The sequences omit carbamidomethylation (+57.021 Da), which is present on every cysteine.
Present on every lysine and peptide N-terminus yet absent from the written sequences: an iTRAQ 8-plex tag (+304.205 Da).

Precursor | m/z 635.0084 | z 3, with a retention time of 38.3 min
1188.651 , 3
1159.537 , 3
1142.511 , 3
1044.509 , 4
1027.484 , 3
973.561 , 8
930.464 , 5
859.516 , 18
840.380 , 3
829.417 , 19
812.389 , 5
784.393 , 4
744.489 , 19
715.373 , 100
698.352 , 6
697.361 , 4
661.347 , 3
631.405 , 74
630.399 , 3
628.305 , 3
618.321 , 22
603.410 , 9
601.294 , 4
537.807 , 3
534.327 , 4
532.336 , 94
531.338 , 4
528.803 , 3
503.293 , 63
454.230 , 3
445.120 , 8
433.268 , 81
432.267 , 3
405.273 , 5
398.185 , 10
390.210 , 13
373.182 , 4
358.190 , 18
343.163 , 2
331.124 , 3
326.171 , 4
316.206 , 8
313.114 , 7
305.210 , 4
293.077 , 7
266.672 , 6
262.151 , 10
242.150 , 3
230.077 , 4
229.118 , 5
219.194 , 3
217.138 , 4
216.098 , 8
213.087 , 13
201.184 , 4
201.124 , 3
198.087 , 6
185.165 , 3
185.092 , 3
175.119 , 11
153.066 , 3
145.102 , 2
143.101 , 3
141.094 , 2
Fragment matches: 175.12 = y1, 262.15 = y2, 390.21 = y3, 503.29 = y4, 618.32 = y5, 715.37 = y6, 358.19 = y6++, 829.42 = y7, 930.46 = y8, 1044.51 = y9, 1159.54 = y10, 433.27 = b1, 532.34 = b2, 631.41 = b3, 744.49 = b4, 859.52 = b5, 973.56 = b6, 1188.65 = b8, 373.18 = y3-NH3, 601.29 = y5-NH3, 697.36 = y6-H2O, 698.35 = y6-NH3, 812.39 = y7-NH3, 1027.48 = y9-NH3, 1142.51 = y10-NH3, 628.31 = y11-NH3++, 405.27 = a1, 603.41 = a3, 185.09 = int(PD-CO), 198.09 = int(NT-H2O), 201.12 = int(ID-CO), 213.09 = int(PD), 216.10 = int(NT), 229.12 = int(ID), 230.08 = int(DN), 242.15 = int(IQ), 313.11 = int(DNT-H2O), 326.17 = int(PDI), 331.12 = int(DNT), 343.16 = int(IDN), 454.23 = int(PDIQ), 305.21 = whole tag
Leading candidate: QVVIDNTNPDIQSR, probability 0.99
Mods: only the fixed ones
Bond coverage: 13 of 13
From protein: Polynucleotide kinase 3'-phosphatase (Pnkp, A0A0G2JUH4)
Location: 420-433
Observed mass: 1902.003 Da
Residues whose order the peaks leave open: none

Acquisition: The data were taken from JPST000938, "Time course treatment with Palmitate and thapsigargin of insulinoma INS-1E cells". The origin of the sample is Rattus rattus. Sample details: material: INS-1E insulinoma cells; strain: INS-1E. Digest: trypsin. Fragmentation was carried out by HCD, with LTQ Orbitrap Velos as the instrument.